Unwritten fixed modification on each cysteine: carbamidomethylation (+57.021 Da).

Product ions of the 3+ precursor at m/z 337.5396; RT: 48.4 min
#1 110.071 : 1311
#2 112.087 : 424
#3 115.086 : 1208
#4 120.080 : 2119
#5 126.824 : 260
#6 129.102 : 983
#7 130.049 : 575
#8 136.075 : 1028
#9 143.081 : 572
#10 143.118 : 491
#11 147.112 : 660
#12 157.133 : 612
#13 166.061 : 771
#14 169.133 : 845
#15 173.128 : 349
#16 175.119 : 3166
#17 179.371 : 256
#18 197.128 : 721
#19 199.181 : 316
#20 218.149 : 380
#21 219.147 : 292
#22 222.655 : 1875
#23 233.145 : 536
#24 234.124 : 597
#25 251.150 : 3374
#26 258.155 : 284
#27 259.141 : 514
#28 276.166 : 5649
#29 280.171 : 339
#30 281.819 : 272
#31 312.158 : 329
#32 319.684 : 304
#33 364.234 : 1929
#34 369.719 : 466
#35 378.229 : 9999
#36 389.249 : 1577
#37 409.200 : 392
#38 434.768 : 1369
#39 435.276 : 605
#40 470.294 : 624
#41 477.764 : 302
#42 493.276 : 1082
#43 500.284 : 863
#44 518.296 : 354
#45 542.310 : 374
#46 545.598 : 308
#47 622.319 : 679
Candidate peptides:
1. AAIPVDLRR (high)
PTMs: none | Molecular formula: C44H79N15O12 | Error: -6.2 ppm | Intensity explained: 38% | Cleavages seen: 6 of 8 | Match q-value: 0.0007 | Taxon: Cricetulus griseus | Observed mass: 1009.597 Da | Residues whose order the peaks leave open: P4-V5, L7-R8
Fragment ions: 378.229 y6++; 175.119 y1+; 222.655 y3++; 434.768 y7++; 115.086 a2+; 470.294 y8++; 143.081 b2+; 369.719 y6-NH3++; 112.087 Imm-R-NH3; 280.171 y4++
Likely co-fragmented peptide: IHLEELTR (3+), giving 251.150 b2+; 276.166 y2+; 364.234 b3+; 389.249 y3+; 493.276 b4+; 518.296 y4+; 622.319 b5+

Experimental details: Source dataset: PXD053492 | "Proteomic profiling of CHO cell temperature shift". Species of origin: Cricetulus griseus. Experimental condition: strain: CHO-K1 (monoclonal antibody producing); material: cells; medium: SFM-II; treatment: 37 °C (no shift). Proteins were proteolysed with trypsin. Setup: Orbitrap Eclipse, HCD.